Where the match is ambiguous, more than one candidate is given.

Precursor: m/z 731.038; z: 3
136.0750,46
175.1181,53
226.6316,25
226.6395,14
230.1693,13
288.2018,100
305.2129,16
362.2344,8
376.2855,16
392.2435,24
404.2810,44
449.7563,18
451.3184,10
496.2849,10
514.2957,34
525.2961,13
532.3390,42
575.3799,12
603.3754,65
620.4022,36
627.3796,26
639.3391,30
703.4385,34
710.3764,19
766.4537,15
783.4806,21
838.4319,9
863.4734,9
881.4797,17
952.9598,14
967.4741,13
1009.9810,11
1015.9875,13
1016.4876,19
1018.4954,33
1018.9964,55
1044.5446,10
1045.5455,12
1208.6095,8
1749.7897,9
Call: [TMTpro]-GYNAQEYYDRIPELR
Certainty: firm
Mods: a TMTpro tag on the N-terminus | Elemental formula: C92[13C]7H148N24[15N]2O30 | Theoretical neutral mass: 2190.1030 Da | Backbone bonds with an ion: 12 of 14 | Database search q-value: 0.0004 | Observed mass: 2190.092 Da | Residues whose order the peaks leave open: P12-E13
Explained peaks: 288.2018: y2, 175.1181: y1, 136.0750: immonium Y, 514.2957: y4, 639.3391: b3, 627.3796: y5, 392.2435: y6 2+, 783.4806: y6, 710.3764: b4, 449.7563: y7 2+, 881.4797: y7-NH3, 305.2129: whole tag, 766.4537: y6-NH3, 525.2961: b2, 967.4741: b6, 1045.5455: y8-NH3 iso1, 1044.5446: y8-NH3, 496.2849: y4-H2O, 838.4319: b5, 362.2344: b1

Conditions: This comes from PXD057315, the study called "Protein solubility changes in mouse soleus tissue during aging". The sample under study is from Mus musculus. Sample conditions: run type: fraction series; material: soleus muscle; fraction: 54. Peptides were generated by digestion with trypsin. The instrument in this experiment was Orbitrap Exploris 480; ions were fragmented by HCD.